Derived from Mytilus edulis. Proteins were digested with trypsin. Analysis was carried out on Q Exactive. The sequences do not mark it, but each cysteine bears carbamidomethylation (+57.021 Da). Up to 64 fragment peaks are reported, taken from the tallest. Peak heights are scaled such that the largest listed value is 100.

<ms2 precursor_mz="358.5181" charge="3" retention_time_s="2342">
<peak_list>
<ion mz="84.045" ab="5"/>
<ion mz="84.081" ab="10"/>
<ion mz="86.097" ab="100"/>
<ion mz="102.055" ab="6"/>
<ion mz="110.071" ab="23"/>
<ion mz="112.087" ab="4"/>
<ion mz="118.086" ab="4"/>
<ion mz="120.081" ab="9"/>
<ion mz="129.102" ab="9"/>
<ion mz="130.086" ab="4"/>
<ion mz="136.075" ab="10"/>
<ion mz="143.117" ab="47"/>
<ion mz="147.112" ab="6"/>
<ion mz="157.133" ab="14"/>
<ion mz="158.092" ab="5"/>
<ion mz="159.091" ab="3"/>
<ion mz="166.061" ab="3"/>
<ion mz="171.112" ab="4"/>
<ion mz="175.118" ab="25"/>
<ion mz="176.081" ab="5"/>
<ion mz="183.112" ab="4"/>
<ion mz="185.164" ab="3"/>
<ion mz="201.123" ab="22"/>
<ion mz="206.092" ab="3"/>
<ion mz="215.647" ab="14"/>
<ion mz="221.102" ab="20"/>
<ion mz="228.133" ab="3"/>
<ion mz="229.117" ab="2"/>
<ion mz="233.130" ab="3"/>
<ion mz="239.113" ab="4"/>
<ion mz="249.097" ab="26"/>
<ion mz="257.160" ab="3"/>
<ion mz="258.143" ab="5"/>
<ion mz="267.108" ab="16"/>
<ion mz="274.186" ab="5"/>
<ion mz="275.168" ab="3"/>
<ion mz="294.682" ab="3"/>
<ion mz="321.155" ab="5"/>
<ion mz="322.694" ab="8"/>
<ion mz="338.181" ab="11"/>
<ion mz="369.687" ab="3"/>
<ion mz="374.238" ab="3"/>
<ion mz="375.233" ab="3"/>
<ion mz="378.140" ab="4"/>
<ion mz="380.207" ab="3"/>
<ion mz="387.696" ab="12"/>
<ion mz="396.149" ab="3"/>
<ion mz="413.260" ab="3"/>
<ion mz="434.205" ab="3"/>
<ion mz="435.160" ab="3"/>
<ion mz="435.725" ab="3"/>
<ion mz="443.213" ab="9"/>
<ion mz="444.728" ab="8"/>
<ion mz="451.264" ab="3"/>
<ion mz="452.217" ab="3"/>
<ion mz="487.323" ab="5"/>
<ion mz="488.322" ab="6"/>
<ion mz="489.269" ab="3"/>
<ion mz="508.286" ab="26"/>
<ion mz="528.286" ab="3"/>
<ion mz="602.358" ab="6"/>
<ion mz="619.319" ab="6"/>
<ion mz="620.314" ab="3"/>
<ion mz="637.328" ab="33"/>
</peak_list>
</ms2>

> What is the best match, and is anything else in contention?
{"GLEHEGLYR": "99%"}

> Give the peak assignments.
84.05 [imm. E-H2O]; 86.10 [imm. L/I]; 102.06 [imm. E]; 110.07 [imm. H]; 112.09 [imm. R-NH3]; 136.08 [imm. Y]; 143.12 [a2]; 158.09 [y1-NH3]; 171.11 [b2]; 175.12 [y1]; 239.11 [EH-CO internal]; 249.10 [EH-H2O internal]; 267.11 [EH internal]; 321.16 [y2-NH3]; 338.18 [y2]; 378.14 [EHE-H2O internal]; 387.70 [y6^2]; 396.15 [EHE internal]; 443.21 [y7-H2O^2]; 451.26 [y3]; 452.22 [y7^2]; 508.29 [y4]; 619.32 [y5-H2O]; 637.33 [y5]

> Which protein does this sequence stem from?
Beta-chimaerin (MEDL_15846, A0A8S3R277), residues 319 to 327.

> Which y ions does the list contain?
y1, y2, y3, y4, y5, y6 and y7.

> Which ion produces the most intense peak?
The peak at m/z 86.097 is imm. L/I: the immonium ion of leucine or isoleucine.

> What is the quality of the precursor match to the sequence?
By calculation the m/z is 358.5173, which means an error of +2.2 ppm.